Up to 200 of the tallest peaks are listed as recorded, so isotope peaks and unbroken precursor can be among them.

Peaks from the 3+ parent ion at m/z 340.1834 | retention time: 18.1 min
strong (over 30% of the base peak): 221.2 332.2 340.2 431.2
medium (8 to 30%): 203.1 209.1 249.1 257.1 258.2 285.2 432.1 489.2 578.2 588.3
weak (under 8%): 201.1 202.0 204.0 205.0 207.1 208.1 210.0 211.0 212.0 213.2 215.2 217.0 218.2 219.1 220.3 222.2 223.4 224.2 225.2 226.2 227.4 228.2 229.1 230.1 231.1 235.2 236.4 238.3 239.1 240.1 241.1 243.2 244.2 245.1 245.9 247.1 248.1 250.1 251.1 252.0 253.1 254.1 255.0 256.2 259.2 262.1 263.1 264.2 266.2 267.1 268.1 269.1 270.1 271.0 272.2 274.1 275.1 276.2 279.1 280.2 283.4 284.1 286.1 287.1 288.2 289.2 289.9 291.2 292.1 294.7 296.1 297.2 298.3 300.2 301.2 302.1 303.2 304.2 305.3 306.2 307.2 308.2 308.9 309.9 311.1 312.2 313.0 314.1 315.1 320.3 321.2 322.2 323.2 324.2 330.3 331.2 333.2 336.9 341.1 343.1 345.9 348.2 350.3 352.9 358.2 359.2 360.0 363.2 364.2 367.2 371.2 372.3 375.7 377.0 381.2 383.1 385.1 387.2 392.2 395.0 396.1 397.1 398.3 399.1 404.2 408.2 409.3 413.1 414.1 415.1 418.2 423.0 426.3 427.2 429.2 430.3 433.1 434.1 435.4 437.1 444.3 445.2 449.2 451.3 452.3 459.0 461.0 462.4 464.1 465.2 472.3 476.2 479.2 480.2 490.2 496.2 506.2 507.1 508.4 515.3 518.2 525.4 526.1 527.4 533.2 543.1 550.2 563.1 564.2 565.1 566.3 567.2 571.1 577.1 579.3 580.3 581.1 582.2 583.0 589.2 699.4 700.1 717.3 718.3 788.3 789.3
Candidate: MVAEVGKER, 99%
Molecular formula: C42H75N13O14S; Calculated mass: 1017.5277 Da; Error: +0.6 ppm; Matched intensity: 19%; Precursor neutral mass: 1017.528 Da; Order not shown by the fragments: V2-A3, G6-K7, E8-R9
Fragment ions:
| m/z | ion |
|---|---|
| 304.2 | y2 |
| 489.2 | y4 |
| 588.3 | y5 |
| 717.3 | y6 |
| 444.3 | y8^2 |
| 431.2 | b4 |
| 285.2 | b6-18^2 |
| 203.1 | a2 |
| 490.2 | y4+i |
| 589.2 | y5+i |
| 718.3 | y6+i |

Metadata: The material is from Bacillus subtilis subsp. subtilis NCIB 3610 = ATCC 6051 = DSM 10. The sample was digested using trypsin. Fragmentation was carried out by HCD. MS2 resolution: low (0.5 m/z tolerance).